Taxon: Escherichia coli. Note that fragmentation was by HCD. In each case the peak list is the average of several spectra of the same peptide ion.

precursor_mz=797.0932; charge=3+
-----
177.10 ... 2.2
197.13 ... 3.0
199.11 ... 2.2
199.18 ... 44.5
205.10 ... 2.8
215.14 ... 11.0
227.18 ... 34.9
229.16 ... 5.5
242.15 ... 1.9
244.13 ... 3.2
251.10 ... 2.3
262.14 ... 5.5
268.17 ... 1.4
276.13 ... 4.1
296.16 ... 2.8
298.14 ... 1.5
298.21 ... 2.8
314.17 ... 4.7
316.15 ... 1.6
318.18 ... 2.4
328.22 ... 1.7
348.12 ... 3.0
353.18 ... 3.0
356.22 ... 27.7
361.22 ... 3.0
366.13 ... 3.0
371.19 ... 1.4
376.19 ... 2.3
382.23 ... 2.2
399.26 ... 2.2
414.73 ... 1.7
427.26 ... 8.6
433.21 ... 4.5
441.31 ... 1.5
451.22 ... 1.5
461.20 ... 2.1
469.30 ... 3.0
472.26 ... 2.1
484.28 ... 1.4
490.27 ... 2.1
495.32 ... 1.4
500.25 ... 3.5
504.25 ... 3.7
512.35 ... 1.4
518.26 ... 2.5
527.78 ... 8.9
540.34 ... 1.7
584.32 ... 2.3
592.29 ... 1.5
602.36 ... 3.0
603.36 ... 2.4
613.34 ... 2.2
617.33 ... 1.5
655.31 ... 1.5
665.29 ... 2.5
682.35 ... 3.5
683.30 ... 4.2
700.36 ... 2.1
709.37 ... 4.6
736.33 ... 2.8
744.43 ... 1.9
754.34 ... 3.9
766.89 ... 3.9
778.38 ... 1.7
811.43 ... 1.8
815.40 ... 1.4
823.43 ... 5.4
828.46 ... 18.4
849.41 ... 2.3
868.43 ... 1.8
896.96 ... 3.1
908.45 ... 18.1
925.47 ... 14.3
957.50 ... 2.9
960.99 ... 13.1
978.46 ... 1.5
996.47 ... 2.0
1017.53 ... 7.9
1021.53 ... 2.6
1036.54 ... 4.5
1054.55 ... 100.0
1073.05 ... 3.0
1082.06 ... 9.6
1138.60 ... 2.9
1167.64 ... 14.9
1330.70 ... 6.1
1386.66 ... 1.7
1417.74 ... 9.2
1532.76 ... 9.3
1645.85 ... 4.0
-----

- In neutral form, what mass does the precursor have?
  Take the m/z, subtract 1.00728, multiply what remains by 3, and you get 2388.258 Da.

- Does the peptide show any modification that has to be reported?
  No reportable modification.

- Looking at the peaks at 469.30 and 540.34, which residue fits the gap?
  Gap of 71.04 observed, consistent with residue mass 71.04 for alanine (A).

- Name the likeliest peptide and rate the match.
  ILELAGFLDSYIPEPERAIDK (prob. 0.99)

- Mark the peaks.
  int GF-CO = 177.10, a2 = 199.18, int GF = 205.10, b2 = 227.18, int LAG = 242.15, y2-H2O = 244.13, int SY = 251.10, y2 = 262.14, int AGF = 276.13, int ELA-H2O = 296.16, int LDS-H2O = 298.14, int ELA = 314.17, int LDS = 316.15, int GFL = 318.18, a3 = 328.22, int DSY-H2O = 348.12, b3 = 356.22, int DSY = 366.13, int ELAG = 371.19, int FLD = 376.19, y7²⁺ = 414.73, int LELA = 427.26, int GFLD = 433.21, a4 = 441.31, b4 = 469.30, a5 = 512.35, y9²⁺ = 527.78, b5 = 540.34, y10²⁺ = 584.32, y5 = 602.36, y5 iso1 = 603.36, int PERAID = 682.35, y12-H2O²⁺ = 700.36, y12²⁺ = 709.37, b7 = 744.43, y13²⁺ = 766.89, y7-NH3 = 811.43, y14²⁺ = 823.43, y7 = 828.46, y15²⁺ = 896.96, y16²⁺ = 925.47, y8 = 957.50, y17²⁺ = 960.99, y18²⁺ = 1017.53, y9-H2O = 1036.54, y9 = 1054.55, y19-H2O²⁺ = 1073.05, y19²⁺ = 1082.06, y20²⁺ = 1138.60, y10 = 1167.64, y11 = 1330.70, y12 = 1417.74, y13 = 1532.76, y14 = 1645.85

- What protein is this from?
  Elongation factor Tu 2 (tufB, P0CE48), residues 189 to 209 (shared; other genes: 1).

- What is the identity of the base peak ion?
  At m/z 1054.55 the ion is y9, which denotes the last 9 residues (PEPERAIDK), charge 1+.

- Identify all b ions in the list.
  b2, b3, b4, b5 and b7.